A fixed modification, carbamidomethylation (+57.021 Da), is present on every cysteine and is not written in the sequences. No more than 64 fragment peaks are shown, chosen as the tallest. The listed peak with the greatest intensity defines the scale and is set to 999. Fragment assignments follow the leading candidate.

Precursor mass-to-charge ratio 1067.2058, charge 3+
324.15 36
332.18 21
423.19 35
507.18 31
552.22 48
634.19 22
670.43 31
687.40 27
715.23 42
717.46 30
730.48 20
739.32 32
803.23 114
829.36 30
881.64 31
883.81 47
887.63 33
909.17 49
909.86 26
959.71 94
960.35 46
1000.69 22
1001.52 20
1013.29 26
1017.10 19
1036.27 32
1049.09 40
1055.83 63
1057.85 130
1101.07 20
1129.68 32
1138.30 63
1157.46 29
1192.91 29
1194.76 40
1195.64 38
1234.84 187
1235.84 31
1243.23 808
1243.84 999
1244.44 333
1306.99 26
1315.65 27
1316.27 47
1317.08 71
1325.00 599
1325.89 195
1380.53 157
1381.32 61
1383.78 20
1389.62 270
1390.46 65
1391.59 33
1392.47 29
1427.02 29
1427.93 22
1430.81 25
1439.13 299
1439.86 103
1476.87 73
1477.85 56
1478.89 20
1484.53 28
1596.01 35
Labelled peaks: b2 (324.15); b3 (423.19); b4 (552.22); b5 (715.23); y7 (717.46); y15^2 (803.23); y9 (887.63); y26^3 (959.71); b17^2 (1036.27); y20^2 (1057.85); y11 (1129.68); y22^2 (1194.76); y23^2 (1243.23); y24^2 (1325.00); y25-H2O^2 or y25-NH3^2 (1380.53); y25^2 (1389.62); y26^2 (1439.13); y14 (1476.87); y14 13C (1477.85)
Top hit: YCVEYPNCPAELVKPIHELAVQAVANSK (confident)
Mods: only the fixed ones | Molecular formula: C142H223N37O43S2 | Share of listed intensity explained: 48% | Bond coverage: 11 of 27 | Precursor neutral mass: 3198.596 Da

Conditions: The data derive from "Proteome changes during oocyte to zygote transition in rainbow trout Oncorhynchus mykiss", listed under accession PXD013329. Sample origin: Oncorhynchus mykiss. The sample: material: egg; extract: 1% SDS lysate, in-gel trypsin digest. The proteins were cleaved with trypsin. Spectra were recorded on LTQ Orbitrap Elite using CID fragmentation. Fragment m/z values are accurate only to about 0.5.